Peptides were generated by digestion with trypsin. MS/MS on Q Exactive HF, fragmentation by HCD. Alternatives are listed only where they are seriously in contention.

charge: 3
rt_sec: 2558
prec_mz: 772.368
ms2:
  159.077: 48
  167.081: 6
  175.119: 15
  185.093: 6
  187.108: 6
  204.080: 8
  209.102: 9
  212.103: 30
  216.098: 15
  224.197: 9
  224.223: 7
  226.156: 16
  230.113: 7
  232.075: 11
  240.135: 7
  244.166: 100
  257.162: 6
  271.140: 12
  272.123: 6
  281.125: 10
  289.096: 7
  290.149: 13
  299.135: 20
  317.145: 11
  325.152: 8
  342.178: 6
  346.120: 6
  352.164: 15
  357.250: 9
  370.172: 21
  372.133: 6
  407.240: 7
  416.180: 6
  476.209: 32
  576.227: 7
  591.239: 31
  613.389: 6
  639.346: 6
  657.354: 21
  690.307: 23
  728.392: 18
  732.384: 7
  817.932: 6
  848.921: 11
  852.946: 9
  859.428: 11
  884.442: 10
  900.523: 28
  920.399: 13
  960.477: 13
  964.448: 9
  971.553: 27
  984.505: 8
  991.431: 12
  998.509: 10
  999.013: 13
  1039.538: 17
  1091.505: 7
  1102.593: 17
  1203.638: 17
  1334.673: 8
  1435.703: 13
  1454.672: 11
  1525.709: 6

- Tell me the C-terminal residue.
  Lysine, K.

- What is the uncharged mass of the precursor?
  Subtract 1.00728 from the m/z and multiply the result by 3: 2314.082 Da.

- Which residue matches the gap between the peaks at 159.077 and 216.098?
  A gap of 57.021 fits glycine (G), residue mass 57.021.

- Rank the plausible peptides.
  * SAGTAC[Carbamidomethyl]AGGFTMTMAGTEQKIPK (99%)

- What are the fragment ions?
  y2+ (244.166) | b2+ (159.077) | AGT-H2O internal (212.103) | y8+ (900.523) | y9+ (971.553) | b5-H2O+ (370.172) | b4-H2O+ (299.135) | y10+ (1102.593) | y11+ (1203.638) | y2-H2O+ (226.156) | b3+ (216.098) | AC[Carbamidomethyl] internal (232.075) | y16++ (848.921) | b4+ (317.145) | y17++ (884.442) | y18++ (964.448) | y3+ (357.250) | y12+ (1334.673) | AC[Carbamidomethyl]-CO internal (204.080) | AGT internal (230.113) | C[Carbamidomethyl]AG internal (289.096) | C[Carbamidomethyl]AGG internal (346.120) | QK internal (257.162) | GTEQ internal (416.180)

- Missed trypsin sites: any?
  Total missed: 1 (after K20).

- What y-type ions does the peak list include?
  y2, y3, y8, y9, y10, y11, y12, y16, y17 and y18.

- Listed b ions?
  b2, b3 and b4.